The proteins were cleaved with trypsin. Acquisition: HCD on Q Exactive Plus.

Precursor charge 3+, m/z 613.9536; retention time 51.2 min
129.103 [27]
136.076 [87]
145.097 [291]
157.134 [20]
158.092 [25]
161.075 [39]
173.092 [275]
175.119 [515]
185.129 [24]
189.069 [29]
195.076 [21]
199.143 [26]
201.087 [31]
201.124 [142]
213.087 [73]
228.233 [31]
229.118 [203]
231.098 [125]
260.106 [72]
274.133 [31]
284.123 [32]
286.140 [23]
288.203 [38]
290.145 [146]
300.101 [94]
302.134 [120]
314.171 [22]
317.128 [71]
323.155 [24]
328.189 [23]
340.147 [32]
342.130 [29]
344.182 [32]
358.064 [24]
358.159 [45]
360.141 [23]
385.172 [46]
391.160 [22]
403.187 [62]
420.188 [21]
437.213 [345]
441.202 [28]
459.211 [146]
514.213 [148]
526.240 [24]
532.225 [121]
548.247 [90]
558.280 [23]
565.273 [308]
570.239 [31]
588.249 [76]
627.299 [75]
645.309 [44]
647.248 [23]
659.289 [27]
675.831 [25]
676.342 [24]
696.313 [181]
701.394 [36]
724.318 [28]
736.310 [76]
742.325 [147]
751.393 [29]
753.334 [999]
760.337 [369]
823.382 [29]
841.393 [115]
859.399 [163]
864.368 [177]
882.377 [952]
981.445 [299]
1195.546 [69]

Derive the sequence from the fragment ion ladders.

The precursor, m/z 613.9536 with charge state 3+, has neutral mass 1838.839 Da.

Stepping through the y ions from the C-terminus, beginning from water plus a proton (19.018):
y1 175.119: +156.101 = R
y2 290.145: +115.026 = D
y3 437.213: +147.068 = F
y4 565.273: +128.060 = Q
y5 696.313: +131.040 = M
y6 753.334: +57.021 = G
y7 882.377: +129.043 = E
y8 981.445: +99.068 = V
y10 1195.546: +214.101 = a gap that fits D + V (order open)
From the final y ion to the full peptide (MH+): 644.30 = a stretch that the mass alone does not identify

Stepping through the b ions from the N-terminus, beginning from a proton (1.007):
b2 173.092: +172.085 = a gap that fits A + T (order open)
b3 302.134: +129.042 = E
b5 532.225: +230.091 = a gap that fits E + T, or M + V (order open)
b6 645.309: +113.084 = L/I
b7 760.337: +115.028 = D
b8 859.399: +99.062 = V

Partial sequence: [172.085]E[230.091]LDVVEGMQFDR. I and L are not distinguished.

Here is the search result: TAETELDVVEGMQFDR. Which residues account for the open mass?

TA weighs 172.085, for the gap of 172.085.
TE weighs 230.090, for the gap of 230.091.
Total: 1838.836 Da calculated, 1838.839 Da from the precursor.

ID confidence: 0.99
Ions assigned: 753.334 is y6, 882.377 is y7, 175.119 is y1, 760.337 is b7, 437.213 is y3, 565.273 is y4, 981.445 is y8, 145.097 is a2, 173.092 is b2, 229.118 is internal LD, 696.313 is y5, 864.368 is y7-H2O, 859.399 is b8, 514.213 is b5-H2O, 742.325 is b7-H2O, 290.145 is y2, 459.211 is internal TELD, 201.124 is internal LD-CO, 231.098 is internal ET, 532.225 is b5, 302.134 is b3, 841.393 is b8-H2O, 548.247 is y4-NH3, 736.310 is y6-NH3, 627.299 is b6-H2O, 213.087 is internal ET-H2O, 260.106 is internal MQ, 317.128 is internal GMQ, 1195.546 is y10, 385.172 is b4-H2O, 358.159 is internal ELD, 645.309 is b6, 161.075 is internal GM-CO, 284.123 is b3-H2O, 344.182 is internal TEL, 340.147 is y5-NH3(2+), 274.133 is y4-H2O(2+), 201.087 is internal AE, 342.130 is internal ETE-H2O, 189.069 is internal GM, 199.143 is internal VV, 158.092 is y1-NH3, 360.141 is internal ETE, 286.140 is internal VEG, 328.189 is internal LDV, 391.160 is internal QFD, 314.171 is internal DVV, 420.188 is y3-NH3